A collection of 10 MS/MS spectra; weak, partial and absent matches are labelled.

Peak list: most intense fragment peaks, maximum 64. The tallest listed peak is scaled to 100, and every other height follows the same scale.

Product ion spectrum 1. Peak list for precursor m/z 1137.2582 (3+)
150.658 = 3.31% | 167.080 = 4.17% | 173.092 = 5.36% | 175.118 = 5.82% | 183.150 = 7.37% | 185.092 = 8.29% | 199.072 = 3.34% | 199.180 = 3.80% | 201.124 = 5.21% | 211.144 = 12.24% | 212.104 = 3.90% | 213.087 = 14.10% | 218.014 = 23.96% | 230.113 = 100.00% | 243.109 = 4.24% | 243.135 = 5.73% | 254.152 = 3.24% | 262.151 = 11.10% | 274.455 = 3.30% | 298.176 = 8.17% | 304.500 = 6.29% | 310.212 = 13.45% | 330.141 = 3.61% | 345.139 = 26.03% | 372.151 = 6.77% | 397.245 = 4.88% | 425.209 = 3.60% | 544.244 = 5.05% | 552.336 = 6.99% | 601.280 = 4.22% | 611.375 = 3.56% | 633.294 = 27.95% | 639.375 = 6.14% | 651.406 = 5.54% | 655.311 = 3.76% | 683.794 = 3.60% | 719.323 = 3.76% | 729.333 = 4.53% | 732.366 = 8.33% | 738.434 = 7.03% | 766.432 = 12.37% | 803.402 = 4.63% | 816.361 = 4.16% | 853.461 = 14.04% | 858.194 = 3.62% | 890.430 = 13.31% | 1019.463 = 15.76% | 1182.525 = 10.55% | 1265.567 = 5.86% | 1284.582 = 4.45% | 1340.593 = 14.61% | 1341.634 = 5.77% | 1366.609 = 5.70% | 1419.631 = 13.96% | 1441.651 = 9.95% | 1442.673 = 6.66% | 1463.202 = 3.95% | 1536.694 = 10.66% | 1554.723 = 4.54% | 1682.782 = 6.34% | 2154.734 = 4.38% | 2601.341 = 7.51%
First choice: no confident match
Precursor neutral mass: 3408.753 Da

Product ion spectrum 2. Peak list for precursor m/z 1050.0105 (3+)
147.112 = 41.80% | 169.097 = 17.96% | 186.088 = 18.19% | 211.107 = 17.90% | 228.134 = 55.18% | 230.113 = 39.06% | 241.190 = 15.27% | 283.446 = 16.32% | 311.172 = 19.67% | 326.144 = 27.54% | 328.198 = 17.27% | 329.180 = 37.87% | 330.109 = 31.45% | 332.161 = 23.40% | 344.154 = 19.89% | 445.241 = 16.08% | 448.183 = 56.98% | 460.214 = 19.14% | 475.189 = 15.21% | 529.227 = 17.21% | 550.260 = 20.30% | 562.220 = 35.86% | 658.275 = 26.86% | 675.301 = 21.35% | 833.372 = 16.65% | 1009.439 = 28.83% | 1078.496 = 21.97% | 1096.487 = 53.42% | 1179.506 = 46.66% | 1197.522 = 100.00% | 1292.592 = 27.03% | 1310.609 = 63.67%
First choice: no peptide assigned
Precursor neutral mass: 3147.010 Da

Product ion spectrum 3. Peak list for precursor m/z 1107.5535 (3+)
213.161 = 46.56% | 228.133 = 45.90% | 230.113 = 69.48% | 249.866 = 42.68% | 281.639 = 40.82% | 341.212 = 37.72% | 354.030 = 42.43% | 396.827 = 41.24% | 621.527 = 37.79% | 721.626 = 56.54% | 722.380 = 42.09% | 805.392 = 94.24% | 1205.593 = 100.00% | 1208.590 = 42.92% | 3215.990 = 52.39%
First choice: QVVEEIFHPERPDSVDIEHMSSGLTDLLK
Match confidence: low
Precursor neutral mass: 3319.639 Da
Identified fragments: 228.133 -> b2, 722.380 -> y13^2+, 1208.590 -> b10

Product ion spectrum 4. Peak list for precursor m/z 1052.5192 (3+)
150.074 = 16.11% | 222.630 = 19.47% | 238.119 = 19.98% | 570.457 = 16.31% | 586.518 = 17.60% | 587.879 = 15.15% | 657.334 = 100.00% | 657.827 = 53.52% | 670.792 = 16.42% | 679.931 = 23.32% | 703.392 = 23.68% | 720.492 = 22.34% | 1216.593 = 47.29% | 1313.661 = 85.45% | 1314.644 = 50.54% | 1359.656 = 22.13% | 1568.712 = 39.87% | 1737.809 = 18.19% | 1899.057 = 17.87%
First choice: ATGPVLISTADFEGPMPSAPPEAESPLASTSK
Match confidence: low
Precursor neutral mass: 3154.536 Da
Identified fragments: 657.334 -> y13^2+, 703.392 -> y7, 1216.593 -> y12, 1313.661 -> y13, 1359.656 -> b14

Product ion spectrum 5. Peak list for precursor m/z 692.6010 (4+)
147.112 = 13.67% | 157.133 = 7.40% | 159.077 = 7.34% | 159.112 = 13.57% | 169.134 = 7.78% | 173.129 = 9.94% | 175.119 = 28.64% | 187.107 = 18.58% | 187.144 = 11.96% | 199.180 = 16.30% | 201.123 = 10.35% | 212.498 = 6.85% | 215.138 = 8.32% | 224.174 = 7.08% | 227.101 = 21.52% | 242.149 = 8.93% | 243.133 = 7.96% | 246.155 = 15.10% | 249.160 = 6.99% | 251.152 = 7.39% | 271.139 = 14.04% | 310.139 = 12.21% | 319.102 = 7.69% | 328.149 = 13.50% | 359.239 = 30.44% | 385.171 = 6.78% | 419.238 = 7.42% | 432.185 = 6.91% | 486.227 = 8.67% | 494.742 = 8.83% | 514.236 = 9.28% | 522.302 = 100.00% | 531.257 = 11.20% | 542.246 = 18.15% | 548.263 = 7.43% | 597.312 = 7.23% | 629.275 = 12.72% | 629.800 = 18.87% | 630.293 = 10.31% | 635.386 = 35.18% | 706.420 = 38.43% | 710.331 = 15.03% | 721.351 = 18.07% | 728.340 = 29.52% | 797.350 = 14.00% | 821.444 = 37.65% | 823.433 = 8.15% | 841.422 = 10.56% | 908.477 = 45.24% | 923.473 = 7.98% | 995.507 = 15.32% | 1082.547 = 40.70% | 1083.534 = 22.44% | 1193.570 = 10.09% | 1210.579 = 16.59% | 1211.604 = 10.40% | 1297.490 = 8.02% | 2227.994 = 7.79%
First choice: VSPETVDSVIM(+15.99)GNVLQSSSDAIYLAR
Match confidence: high
Monoisotopic mass: 2766.3746 Da; Precursor neutral mass: 2766.375 Da
Identified fragments: 159.112 -> a2, 173.129 -> internal TV-CO, 175.119 -> y1, 187.107 -> b2, 201.123 -> internal TV, 227.101 -> internal PE, 242.149 -> internal LQ, 246.155 -> y2, 271.139 -> internal GNV, 310.139 -> internal PET-H2O, 328.149 -> internal PET, 359.239 -> y3, 522.302 -> y4, 542.246 -> internal PETVD, 629.275 -> internal PETVDS, 635.386 -> y5, 706.420 -> y6, 710.331 -> b7-H2O, 728.340 -> b7, 821.444 -> y7, 908.477 -> y8, 995.507 -> y9, 1082.547 -> y10, 1193.570 -> y11-NH3

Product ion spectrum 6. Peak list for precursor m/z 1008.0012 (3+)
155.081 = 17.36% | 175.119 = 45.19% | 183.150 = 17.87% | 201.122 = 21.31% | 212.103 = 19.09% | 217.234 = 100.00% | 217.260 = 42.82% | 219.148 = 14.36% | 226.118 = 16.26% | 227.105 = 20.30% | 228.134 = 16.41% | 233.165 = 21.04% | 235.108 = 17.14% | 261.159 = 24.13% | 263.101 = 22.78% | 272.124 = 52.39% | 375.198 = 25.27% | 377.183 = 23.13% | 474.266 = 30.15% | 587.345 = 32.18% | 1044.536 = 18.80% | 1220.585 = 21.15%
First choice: unidentified
Precursor neutral mass: 3020.982 Da

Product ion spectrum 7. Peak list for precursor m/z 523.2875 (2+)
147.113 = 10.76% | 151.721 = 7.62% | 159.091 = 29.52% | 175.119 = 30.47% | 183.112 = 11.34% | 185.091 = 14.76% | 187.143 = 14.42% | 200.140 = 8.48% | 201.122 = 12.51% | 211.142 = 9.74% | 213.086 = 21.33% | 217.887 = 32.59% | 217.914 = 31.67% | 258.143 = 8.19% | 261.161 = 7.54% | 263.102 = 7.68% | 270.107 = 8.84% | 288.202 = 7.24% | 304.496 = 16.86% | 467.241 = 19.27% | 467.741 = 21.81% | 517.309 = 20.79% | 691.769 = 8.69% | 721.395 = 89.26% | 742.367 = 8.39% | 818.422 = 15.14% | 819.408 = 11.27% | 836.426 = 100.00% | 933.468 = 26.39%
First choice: no reliable match
Precursor neutral mass: 1044.560 Da

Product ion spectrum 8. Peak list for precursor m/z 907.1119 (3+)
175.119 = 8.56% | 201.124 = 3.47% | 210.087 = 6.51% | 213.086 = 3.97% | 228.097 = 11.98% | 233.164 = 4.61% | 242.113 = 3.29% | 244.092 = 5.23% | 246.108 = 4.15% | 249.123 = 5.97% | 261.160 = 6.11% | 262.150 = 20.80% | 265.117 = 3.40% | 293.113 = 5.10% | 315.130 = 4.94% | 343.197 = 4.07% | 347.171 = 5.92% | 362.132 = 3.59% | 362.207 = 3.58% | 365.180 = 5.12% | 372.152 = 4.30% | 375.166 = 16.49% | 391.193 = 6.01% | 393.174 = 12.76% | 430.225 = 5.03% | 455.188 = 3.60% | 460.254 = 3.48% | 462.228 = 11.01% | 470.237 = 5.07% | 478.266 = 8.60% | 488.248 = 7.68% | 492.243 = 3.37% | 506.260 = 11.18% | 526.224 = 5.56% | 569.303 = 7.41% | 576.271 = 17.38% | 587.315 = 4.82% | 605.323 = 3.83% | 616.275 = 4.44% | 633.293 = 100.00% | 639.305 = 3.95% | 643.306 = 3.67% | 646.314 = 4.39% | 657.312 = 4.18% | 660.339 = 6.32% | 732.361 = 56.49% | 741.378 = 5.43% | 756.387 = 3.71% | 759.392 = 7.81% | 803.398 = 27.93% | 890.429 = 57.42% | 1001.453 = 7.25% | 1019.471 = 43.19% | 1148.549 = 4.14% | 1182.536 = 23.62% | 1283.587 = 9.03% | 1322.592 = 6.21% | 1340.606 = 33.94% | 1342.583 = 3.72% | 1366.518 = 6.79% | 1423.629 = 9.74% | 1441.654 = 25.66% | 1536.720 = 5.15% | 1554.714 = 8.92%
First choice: not identified
Precursor neutral mass: 2718.314 Da

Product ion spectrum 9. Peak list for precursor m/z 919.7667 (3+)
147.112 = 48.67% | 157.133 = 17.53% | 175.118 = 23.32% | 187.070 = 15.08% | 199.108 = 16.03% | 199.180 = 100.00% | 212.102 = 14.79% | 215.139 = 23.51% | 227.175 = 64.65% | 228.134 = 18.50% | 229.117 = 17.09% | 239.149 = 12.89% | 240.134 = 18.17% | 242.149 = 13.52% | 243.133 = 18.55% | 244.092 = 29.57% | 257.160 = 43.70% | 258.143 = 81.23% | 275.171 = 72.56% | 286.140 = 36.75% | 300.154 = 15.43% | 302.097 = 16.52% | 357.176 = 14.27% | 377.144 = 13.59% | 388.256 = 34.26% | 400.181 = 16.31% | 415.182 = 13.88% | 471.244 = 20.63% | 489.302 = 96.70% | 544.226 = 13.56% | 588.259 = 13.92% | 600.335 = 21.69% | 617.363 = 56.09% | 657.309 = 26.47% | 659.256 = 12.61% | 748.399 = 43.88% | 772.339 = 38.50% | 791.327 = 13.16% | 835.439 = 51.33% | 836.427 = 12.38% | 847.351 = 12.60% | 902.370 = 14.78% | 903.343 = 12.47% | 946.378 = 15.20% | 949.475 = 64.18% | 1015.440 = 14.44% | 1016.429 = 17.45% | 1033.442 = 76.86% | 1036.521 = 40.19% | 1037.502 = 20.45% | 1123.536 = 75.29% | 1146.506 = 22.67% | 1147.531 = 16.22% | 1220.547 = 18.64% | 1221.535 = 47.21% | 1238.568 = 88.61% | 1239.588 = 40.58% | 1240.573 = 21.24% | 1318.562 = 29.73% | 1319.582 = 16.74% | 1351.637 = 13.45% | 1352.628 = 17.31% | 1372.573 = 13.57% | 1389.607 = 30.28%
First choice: none found
Precursor neutral mass: 2756.278 Da

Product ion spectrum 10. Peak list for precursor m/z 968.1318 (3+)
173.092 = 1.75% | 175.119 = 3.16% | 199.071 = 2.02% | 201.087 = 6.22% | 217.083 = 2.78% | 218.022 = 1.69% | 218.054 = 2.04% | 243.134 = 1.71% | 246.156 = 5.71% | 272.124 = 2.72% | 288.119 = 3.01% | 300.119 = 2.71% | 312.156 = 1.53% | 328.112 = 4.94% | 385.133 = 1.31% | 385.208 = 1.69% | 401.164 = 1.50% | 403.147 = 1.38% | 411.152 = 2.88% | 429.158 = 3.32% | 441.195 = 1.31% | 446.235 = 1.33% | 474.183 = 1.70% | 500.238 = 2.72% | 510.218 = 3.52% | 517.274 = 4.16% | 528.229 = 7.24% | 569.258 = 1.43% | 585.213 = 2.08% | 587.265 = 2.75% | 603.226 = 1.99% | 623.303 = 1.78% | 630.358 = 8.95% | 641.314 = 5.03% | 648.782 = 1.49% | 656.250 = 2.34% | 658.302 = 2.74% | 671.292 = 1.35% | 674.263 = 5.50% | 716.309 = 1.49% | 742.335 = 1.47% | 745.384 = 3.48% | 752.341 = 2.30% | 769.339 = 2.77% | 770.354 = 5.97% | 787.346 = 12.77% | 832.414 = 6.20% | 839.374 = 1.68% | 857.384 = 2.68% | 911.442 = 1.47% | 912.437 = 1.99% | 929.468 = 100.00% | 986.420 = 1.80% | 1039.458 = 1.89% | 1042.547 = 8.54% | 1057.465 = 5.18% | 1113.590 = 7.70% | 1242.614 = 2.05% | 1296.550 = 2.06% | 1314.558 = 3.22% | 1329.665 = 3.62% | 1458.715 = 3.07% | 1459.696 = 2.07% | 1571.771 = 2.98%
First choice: no confident match
Precursor neutral mass: 2901.374 Da

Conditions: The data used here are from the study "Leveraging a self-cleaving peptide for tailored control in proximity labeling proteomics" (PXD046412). The biological material was derived from Homo sapiens. Cleaved with trypsin. Mass spectrometer used: Q Exactive HF. Fragment peaks have been charge-reduced to 1+ wherever their charge could be determined.